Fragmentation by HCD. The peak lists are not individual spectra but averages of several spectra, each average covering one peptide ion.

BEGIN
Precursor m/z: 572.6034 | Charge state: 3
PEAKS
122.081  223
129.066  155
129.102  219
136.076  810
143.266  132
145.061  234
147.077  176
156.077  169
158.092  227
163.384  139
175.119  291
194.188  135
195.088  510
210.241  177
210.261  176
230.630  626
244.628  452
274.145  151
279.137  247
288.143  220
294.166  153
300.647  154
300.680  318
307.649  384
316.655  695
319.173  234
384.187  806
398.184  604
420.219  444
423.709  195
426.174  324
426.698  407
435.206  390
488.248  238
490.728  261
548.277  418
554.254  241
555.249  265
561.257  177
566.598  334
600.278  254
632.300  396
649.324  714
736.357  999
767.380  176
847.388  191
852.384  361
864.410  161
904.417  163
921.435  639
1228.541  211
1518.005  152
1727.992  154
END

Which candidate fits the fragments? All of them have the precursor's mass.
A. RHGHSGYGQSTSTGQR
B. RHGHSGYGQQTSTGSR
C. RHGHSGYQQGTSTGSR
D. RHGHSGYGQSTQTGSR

Candidate D. Matched b and y ions stand at 17 for A, 17 for B, 12 for C and 19 for D.

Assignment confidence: 99%
Annotation: imm. Y (136.076) | internal SG (145.061) | y1-NH3 (158.092) | y1 (175.119) | internal HG (195.088) | b4²⁺ (244.628) | b5-H2O²⁺ (279.137) | b5²⁺ (288.143) | b2 (294.166) | b6-H2O²⁺ (307.649) | b6²⁺ (316.655) | y3 (319.173) | b7²⁺ (398.184) | y4 (420.219) | y8-H2O²⁺ (423.709) | b8²⁺ (426.698) | b4 (488.248) | b9²⁺ (490.728) | y5 (548.277) | p-H2O³⁺ (566.598) | b6 (632.300) | y6 (649.324) | y7 (736.357) | y8-NH3 (847.388) | b8 (852.384) | y8 (864.410) | y9-NH3 (904.417) | y9 (921.435) | y12 (1228.541)